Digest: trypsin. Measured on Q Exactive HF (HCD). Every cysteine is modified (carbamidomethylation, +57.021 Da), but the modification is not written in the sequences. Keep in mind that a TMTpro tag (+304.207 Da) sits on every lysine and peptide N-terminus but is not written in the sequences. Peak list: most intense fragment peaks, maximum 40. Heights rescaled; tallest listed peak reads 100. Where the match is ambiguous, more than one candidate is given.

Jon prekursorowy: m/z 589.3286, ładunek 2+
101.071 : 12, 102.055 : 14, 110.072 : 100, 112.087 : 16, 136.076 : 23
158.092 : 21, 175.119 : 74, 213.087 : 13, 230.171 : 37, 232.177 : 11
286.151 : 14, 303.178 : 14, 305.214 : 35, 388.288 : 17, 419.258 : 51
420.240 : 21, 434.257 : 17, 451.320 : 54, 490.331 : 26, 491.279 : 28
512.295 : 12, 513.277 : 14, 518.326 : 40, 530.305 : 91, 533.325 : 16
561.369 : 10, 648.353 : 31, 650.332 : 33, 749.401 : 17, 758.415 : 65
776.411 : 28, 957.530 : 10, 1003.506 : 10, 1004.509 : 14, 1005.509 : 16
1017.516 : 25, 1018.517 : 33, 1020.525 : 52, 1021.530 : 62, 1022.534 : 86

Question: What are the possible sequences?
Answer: DLDQVAGR, very high, 99%

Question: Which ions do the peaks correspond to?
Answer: 101.071 (immonium Q); 112.087 (immonium R-NH3); 158.092 (y1-NH3); 175.119 (y1); 286.151 (y3-NH3); 303.178 (y3); 305.214 (tag ion); 420.240 (b1); 513.277 (y5-NH3); 530.305 (y5); 533.325 (b2); 648.353 (b3); 758.415 (y7); 776.411 (b4)

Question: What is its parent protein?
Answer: Small ribosomal subunit protein eS19z (RPS19A, Q9SGA6), residues 131 to 138; it is shared, with other genes numbering 3.

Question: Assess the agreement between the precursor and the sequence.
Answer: The m/z should be 589.3284 in theory, so the error is +0.3 ppm.